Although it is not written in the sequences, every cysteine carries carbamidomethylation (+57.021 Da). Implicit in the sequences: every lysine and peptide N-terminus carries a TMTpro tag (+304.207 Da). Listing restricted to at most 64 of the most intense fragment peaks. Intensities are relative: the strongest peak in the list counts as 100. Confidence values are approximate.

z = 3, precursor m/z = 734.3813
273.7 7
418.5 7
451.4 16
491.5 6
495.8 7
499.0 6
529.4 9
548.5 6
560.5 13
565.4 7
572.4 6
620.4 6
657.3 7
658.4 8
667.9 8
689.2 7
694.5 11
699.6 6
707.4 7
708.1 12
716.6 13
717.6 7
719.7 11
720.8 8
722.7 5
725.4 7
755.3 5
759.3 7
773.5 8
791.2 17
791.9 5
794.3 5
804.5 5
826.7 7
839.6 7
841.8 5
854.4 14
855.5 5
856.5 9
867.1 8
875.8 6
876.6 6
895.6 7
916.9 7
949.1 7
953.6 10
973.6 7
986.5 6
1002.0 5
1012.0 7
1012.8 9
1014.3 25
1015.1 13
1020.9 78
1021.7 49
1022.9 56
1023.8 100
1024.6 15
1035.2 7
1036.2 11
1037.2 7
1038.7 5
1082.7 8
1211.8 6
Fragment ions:
495.8: y8++
560.5: y9++
491.5: b1
620.4: b2
707.4: b3
854.4: b4
953.6: b5
1082.7: b6
1211.8: b7
1014.3: b14++
529.4: y4-NH3
658.4: y5-NH3
855.5: b4 iso1
Leading candidate: WESFVEETLTETNRR (99%)
Molecular formula: C90[13C]7H150N24[15N]2O32 | Calculated monoisotopic mass: 2200.1085 Da | Mass error: +6.2 ppm | Explained intensity: 16% | Bonds covered: 8 of 14 | Residues the ladder does not order: T8-R14

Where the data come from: Sampled organism(s): Homo sapiens. The sample: strain: Ramos; material: cells. Proteins were subjected to digestion with trypsin. MS/MS fragmentation: CID. Fragment m/z values are accurate only to about 0.5.